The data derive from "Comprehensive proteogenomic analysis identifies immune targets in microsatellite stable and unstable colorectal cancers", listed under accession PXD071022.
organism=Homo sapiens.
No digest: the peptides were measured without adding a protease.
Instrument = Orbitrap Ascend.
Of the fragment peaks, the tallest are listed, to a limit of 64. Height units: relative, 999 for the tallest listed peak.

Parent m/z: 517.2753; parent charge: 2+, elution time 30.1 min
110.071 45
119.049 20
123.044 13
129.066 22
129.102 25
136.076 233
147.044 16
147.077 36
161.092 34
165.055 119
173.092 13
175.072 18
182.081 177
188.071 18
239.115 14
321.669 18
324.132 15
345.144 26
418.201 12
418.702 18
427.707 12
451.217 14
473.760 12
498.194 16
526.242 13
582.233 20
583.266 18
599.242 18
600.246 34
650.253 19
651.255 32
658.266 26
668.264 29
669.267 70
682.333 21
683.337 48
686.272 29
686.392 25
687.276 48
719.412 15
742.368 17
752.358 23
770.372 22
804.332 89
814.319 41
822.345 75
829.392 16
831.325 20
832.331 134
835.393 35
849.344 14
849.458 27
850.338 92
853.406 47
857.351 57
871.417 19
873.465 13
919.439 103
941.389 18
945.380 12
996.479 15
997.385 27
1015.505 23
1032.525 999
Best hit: SPYLRQQAA (prob. 0.90)
Elemental formula: C45H72N14O14 | Calculated mass: 1032.5352 Da | Precursor error: +0.8 ppm | Intensity explained: 10% | Backbone bonds with an ion: 4 of 8 | Protein: Uncharacterized protein C15orf39 (C15orf39, Q6ZRI6) | Taxon: Homo sapiens | Neutral mass: 1032.536 Da | Order taken from the database: L4-Q7
Labelled peaks:
* 161.092 = y2
* 686.392 = y6
* 849.458 = y7
* 473.760 = y8 2+
* 873.465 = b7
* 136.076 = imm. Y